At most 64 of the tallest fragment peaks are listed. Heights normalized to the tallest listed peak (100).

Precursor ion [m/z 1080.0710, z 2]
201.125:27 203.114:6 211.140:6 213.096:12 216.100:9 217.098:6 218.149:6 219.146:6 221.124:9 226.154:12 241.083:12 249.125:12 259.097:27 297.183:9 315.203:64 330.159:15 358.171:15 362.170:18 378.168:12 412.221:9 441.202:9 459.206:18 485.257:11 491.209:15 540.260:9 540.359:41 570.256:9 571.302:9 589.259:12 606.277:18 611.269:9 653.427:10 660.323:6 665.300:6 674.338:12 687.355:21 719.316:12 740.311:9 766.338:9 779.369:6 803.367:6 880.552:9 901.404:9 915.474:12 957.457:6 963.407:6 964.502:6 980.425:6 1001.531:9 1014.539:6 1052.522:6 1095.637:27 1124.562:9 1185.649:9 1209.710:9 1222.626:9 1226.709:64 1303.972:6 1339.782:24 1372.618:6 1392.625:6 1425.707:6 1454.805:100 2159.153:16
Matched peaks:
m/z 218.149: y2
m/z 315.203: y3
m/z 540.359: y5
m/z 653.427: y6
m/z 880.552: y8
m/z 1095.637: y10
m/z 1226.709: y11
m/z 1339.782: y12
m/z 1454.805: y13
m/z 201.125: b2
m/z 459.206: b4
m/z 606.277: b5
m/z 441.202: b4-H2O
m/z 2159.153: parent
m/z 226.154: int PK
m/z 362.170: int FVD
Possible peptides:
- TVEEFVDIMTNLNLPKPAK - confident, 99%
Formula: C97H159N23O30S
Calculated mass: 2158.1344 Da
Precursor mass error: -3.2 ppm
Share of listed intensity explained: 51%
Bonds covered: 12 of 18
Observed mass: 2158.127 Da
Order not fixed by the main ion series: T1-V2, T10-N11, L12-N13, P15-K16, A18-K19

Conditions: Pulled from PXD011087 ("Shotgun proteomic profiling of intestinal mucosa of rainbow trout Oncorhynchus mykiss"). The specimen is from Oncorhynchus mykiss. Sample conditions: material: posterior intestinal mucosa; treatment: Yersinia ruckeri biotype 1 (CSF007-82) bath exposure; time: 3 days post exposure; extract: FASP tryptic digest. Enzyme: trypsin. Spectrometer: TripleTOF 5600.